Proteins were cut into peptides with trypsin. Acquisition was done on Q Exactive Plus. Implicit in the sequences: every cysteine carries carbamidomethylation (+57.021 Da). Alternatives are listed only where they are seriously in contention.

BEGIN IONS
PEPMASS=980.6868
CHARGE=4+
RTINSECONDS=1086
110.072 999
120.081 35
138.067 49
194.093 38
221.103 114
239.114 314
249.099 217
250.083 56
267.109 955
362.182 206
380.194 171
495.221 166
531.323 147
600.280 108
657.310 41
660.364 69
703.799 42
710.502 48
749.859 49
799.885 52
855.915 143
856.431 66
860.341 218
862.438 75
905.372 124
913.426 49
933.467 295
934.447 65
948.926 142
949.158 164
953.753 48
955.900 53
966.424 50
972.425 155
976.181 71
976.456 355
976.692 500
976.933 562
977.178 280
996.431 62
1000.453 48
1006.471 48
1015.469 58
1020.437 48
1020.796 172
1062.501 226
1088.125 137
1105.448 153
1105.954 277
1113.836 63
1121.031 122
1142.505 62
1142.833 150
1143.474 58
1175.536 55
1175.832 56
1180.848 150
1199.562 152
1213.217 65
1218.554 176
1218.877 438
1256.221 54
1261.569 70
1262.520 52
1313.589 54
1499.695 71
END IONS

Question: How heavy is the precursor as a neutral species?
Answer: Evaluating 4 × (m/z − 1.00728) gives 3918.718 Da.

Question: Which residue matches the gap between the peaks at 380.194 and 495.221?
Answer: Gap of 115.027 observed, consistent with residue mass 115.027 for aspartate (D).

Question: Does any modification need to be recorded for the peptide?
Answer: No reportable modification.

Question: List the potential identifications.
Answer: {"HEIDSYDDRFQSADETGQDLVNANHEASDEVREK": 0.99}

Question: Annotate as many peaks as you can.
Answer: immonium H = 110.072; immonium F = 120.081; a2 = 239.114; b2-H2O = 249.099; b2 = 267.109; b3-H2O = 362.182; b3 = 380.194; b4 = 495.221; y4 = 531.323; y10++ = 600.280; y11++ = 657.310; y5 = 660.364; b11++ = 703.799; y13++ = 749.859; y15++ = 855.915; b7 = 860.341; y7 = 862.438; y16++ = 913.426; y8 = 933.467; precursor-H2O++++ = 976.181; b26+++ = 996.431; y27+++ = 1020.796; y9 = 1062.501; b19++ = 1105.448; b19++ M+1 = 1105.954; y20++ = 1121.031; y30+++ = 1142.505; y30+++ M+1 = 1142.833; y31+++ = 1180.848; y10 = 1199.562; y32+++ = 1218.554; y33+++ = 1261.569; y11 = 1313.589